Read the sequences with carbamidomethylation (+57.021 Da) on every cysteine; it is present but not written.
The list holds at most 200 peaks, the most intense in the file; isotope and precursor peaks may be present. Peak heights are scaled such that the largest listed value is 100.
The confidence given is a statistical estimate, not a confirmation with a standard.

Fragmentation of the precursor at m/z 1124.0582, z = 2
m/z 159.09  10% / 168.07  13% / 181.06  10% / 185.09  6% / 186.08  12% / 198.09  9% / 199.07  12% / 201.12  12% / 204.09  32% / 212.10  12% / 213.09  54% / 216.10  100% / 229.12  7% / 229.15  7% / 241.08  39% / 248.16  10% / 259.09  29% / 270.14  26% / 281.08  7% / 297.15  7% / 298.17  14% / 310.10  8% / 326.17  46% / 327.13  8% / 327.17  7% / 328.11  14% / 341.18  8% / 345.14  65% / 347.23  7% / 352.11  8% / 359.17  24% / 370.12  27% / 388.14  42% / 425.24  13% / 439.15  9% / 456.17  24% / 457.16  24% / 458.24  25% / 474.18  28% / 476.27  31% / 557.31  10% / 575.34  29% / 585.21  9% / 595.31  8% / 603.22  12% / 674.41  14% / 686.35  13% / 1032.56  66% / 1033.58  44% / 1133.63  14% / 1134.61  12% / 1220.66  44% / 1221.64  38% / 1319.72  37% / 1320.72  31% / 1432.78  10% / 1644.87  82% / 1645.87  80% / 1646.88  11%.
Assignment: SQEEEPDIVSTPNFVVEVTK
Confidence in the match: secure, 99%
Alternative assignments: none close
Elemental formula: C98H155N23O37; Protein match: Complement component 1 Q subcomponent-binding protein, mitochondrial (c1qbp, F1R3F7); Taxon: Danio rerio; Neutral mass: 2246.102 Da; Residues the ladder does not order: S1-Q2, P6-D7, P12-F14, T19-K20
Ion assignments:
248.16 → y2 +TK
347.23 → y3 +V
476.27 → y4 +E
575.34 → y5 +V
674.41 → y6 +V
1032.56 → y9 +PNF
1133.63 → y10 +T
1220.66 → y11 +S
1319.72 → y12 +V
1432.78 → y13 +I
1644.87 → y15 +PD
216.10 → b2 +SQ
345.14 → b3 +E
474.18 → b4 +E
603.22 → b5 +E
198.09 → b2-H2O
199.07 → b2-NH3
327.13 → b3-H2O
328.11 → b3-NH3
456.17 → b4-H2O
457.16 → b4-NH3
585.21 → b5-H2O
185.09 → PD-CO internal
201.12 → VT internal
212.10 → PN internal
213.09 → PD internal
229.12 → DI internal
241.08 → EE-H2O internal
259.09 → EE internal
326.17 → PDI internal
359.17 → PNF internal
425.24 → PDIV internal
458.24 → PNFV internal
557.31 → PNFVV internal
686.35 → PNFVVE internal
1033.58 → y9+i
1320.72 → y12+i
1645.87 → y15+i
1646.88 → y15+2i

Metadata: This sample is of Danio rerio origin. The sample: material: whole larvae; time: 6 days post fertilization. Cleaved with trypsin. The measurements were made on Q Exactive.